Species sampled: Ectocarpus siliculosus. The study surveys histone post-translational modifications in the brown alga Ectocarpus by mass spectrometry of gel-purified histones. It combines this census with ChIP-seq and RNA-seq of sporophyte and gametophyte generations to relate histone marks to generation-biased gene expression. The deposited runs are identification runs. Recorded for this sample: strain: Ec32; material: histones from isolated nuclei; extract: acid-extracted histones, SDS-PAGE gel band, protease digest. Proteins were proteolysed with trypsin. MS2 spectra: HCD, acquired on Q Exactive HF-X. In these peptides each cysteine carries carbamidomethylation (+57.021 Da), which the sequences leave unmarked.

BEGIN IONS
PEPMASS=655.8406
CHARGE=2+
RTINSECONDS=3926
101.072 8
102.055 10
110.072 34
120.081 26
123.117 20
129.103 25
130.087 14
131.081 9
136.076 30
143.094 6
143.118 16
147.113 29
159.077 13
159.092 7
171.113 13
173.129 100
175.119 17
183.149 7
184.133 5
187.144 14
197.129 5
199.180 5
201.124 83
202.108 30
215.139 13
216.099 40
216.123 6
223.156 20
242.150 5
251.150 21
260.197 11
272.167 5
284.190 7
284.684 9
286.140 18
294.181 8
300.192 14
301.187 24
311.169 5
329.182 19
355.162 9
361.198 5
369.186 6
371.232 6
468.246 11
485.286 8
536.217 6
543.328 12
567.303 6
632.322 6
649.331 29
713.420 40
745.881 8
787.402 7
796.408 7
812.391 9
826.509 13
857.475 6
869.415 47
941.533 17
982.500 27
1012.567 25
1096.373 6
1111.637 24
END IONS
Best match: SAGLLGYPETFR
Estimated probability: 99%
Mods: none
Elemental formula: C60H91N15O18
Error: -0.0 ppm
Backbone bonds with an ion: 7 of 11
Source protein: Saccharopine dehydrogenase NADP binding domain-containing protein (Esi_0070_0139, D8LSB2)
Protein positions: 261-272
Protein's organism: Ectocarpus siliculosus
Order taken from the database: S1-A2, P8-F11
Matched peaks: 102.06 immonium E, 120.08 immonium F, 131.08 a2, 136.08 immonium Y, 159.08 b2, 175.12 y1, 216.10 b3, 242.15 int. AGL, 301.19 a4, 311.17 b4-H2O, 329.18 b4, 649.33 y5, 812.39 y6, 869.42 y7, 982.50 y8